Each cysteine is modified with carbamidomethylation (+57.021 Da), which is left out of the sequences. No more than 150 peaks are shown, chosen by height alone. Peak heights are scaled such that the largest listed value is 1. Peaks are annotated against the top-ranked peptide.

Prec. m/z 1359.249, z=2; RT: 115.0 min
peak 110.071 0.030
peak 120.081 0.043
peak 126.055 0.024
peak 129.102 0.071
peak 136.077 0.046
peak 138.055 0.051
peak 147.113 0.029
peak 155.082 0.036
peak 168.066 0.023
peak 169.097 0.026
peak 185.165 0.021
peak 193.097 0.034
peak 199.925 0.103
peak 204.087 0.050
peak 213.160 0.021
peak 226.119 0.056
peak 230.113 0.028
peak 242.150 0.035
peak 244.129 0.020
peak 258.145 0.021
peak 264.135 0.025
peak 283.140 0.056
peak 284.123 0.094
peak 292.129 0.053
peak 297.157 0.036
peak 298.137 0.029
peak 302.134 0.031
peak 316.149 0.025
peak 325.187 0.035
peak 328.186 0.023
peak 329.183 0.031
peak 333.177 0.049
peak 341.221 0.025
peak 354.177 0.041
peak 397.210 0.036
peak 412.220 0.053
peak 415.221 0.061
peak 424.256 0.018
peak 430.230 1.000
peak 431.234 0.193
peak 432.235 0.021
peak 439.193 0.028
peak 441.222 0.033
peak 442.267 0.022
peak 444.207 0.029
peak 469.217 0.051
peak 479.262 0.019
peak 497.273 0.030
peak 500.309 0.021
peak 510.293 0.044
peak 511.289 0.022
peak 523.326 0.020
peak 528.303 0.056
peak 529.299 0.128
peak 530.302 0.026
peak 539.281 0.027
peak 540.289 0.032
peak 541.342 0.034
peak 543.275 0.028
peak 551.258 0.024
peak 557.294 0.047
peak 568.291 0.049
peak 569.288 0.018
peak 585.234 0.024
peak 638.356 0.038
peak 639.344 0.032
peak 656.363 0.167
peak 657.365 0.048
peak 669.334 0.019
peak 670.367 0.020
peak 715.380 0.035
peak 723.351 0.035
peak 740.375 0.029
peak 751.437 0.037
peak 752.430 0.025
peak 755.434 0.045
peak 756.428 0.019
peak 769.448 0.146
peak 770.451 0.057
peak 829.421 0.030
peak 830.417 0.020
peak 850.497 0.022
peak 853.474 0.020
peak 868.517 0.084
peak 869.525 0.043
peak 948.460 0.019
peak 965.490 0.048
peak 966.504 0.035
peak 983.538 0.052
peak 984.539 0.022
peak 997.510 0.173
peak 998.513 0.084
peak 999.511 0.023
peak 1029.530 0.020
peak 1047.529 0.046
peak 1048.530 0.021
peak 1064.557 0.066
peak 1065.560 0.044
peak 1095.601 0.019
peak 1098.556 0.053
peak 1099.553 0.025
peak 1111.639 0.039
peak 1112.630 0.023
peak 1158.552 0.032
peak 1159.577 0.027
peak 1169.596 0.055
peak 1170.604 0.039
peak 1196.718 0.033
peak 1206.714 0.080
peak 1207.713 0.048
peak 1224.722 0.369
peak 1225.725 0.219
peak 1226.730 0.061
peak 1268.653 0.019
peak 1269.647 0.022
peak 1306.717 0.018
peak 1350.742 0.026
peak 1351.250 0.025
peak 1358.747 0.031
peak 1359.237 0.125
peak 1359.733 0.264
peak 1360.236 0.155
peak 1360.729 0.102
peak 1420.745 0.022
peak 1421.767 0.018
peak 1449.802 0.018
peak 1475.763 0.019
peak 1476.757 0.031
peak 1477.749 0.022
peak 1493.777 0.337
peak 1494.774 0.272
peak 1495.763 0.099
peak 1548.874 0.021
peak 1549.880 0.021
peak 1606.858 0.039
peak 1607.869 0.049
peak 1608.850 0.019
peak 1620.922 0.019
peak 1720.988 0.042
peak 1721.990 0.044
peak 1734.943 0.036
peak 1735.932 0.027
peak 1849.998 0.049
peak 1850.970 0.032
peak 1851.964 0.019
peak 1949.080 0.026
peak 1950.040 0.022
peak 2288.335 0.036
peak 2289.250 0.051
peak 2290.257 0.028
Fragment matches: y1-18 at 129.102, y1 at 147.113, PG internal at 155.082, PA internal at 169.097, a2 at 185.165, b2 at 213.160, PQ internal at 226.119, LQ internal at 242.150, DK internal at 244.129, y2-18 at 258.145, PAN internal at 283.140, PGE internal at 284.123, y3-17 at 316.149, PQV internal at 325.187, b3 at 328.186, SLQ internal at 329.183, y3 at 333.177, QLV internal at 341.221, b4-18 at 397.210, y4-18 at 412.220, b4 at 415.221, y4 at 430.230, y4 M+1 at 431.234, y4 M+2 at 432.235, SLQL internal at 442.267, DSLQ internal at 444.207, PANW internal at 469.217, PQVAT internal at 497.273, a5 at 500.309, b5-18 at 510.293, y5-18 at 511.289, b5 at 528.303, y5 at 529.299, y5 M+1 at 530.302, PANWV internal at 568.291, b6-18 at 638.356, b6-17 at 639.344, b6 at 656.363, b6 M+1 at 657.365, y6 at 715.380, b7-18 at 751.437, b7 at 769.448, b7 M+1 at 770.451, y7 at 829.421, y7 M+1 at 830.417, b8-18 at 850.497, b8 at 868.517, b8 M+1 at 869.525, b9 at 983.538, b9 M+1 at 984.539, y9 at 997.510, y9 M+1 at 998.513, y9 M+2 at 999.511, y20^2+ at 1095.601, y10 at 1098.556, y10 M+1 at 1099.553, b10 at 1111.639, y11 at 1169.596, y11 M+1 at 1170.604, a11 at 1196.718, b11-18 at 1206.714, b11-18 M+1 at 1207.713, b11 at 1224.722, b11 M+1 at 1225.725, b11 M+2 at 1226.730, y12 at 1268.653, y12 M+1 at 1269.647, precursor-17^2+ at 1350.742, precursor-17^2+ M+1 at 1351.250, y14-18 at 1475.763, y14-17 at 1476.757, y14-17 M+1 at 1477.749, y14 at 1493.777, y14 M+1 at 1494.774, y15 at 1606.858, y15 M+1 at 1607.869, b16 at 1720.988, b16 M+1 at 1721.990, y16 at 1734.943, y16 M+1 at 1735.932, y17 at 1849.998
Assignment: VIDSLQLVDKIPQVATPANWVPGEK [high, 99%]
Modifications: none | Calculated mass: 2716.4800 Da | Matched intensity: 68% | Cleavages seen: 20 of 24 | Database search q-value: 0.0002 | Protein: 1-Cys peroxiredoxin (GEV33_013510, A0A8J6H714) | Protein positions: 160-184 | Species: Tenebrio molitor | Observed mass: 2716.483 Da | Order not fixed by the main ion series: V1-I2, P12-Q13, P17-A18, G23-E24

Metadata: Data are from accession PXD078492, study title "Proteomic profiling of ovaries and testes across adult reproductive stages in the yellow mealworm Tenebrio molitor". Organism(s): Tenebrio molitor. Gonad proteins digested to peptides; EASY-nLC 1200 with C18 trap and 15 cm analytical column, 120-min gradient, Q Exactive HF, data-dependent acquisition. Experimental condition: material: ovary; time: 1 days post-eclosion. Digested with trypsin. Fragmentation: HCD; instrument: Q Exactive HF.